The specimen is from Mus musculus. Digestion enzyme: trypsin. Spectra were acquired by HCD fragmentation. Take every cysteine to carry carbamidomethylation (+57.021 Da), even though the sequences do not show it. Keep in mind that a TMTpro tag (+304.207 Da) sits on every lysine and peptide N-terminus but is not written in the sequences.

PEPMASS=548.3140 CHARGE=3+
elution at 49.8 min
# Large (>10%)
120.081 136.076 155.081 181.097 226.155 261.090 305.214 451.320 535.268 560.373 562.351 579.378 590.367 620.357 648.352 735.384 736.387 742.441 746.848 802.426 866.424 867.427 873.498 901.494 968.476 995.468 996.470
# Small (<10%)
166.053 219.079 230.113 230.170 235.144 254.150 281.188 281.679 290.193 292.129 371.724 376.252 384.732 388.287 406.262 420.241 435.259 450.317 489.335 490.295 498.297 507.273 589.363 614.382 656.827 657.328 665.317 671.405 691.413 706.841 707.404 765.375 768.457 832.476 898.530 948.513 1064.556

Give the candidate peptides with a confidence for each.
DDLPGVYQK
Probability correct: 99%

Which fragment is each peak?
136.076 imm. Y | 155.081 int(PG) | 254.150 int(PGV) | 281.679 y2-NH3^2 | 290.193 y2^2 | 292.129 int(YQ) | 305.214 intact tag | 371.724 y3^2 | 420.241 b1 | 451.320 y1 | 498.297 y6^2 | 507.273 a2 | 535.268 b2 | 562.351 y2-NH3 | 579.378 y2 | 620.357 a3 | 648.352 b3 | 742.441 y3 | 802.426 b5 | 873.498 a6 | 898.530 y5 | 901.494 b6 | 1064.556 b7

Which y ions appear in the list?
y1, y2, y3, y5 and y6.